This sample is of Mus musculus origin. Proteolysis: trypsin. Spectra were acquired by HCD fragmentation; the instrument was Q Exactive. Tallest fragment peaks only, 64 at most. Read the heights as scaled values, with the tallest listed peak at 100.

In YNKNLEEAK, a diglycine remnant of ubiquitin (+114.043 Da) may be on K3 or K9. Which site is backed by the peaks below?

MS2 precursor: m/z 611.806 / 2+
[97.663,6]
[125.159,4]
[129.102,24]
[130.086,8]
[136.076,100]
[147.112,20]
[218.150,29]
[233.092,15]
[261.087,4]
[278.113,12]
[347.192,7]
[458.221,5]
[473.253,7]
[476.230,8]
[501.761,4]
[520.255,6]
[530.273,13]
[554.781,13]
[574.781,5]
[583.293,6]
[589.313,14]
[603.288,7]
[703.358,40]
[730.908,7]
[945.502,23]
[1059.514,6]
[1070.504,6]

YNK(gg)NLEEAK, with K3 as the site. It is K3, and not K9, that fits y1 at 147.112, y2 at 218.150 and y5 at 589.313.

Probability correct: 99%
Peak identities:
- 129.102: y1-H2O
- 130.086: y1-NH3
- 136.076: immonium Y
- 147.112: y1
- 218.150: y2
- 261.087: b2-NH3
- 278.113: b2
- 347.192: y3
- 458.221: y4-H2O
- 473.253: y7 2+
- 476.230: y4
- 520.255: b3
- 530.273: y8 2+
- 589.313: y5
- 603.288: prec-NH3 2+
- 703.358: y6
- 945.502: y7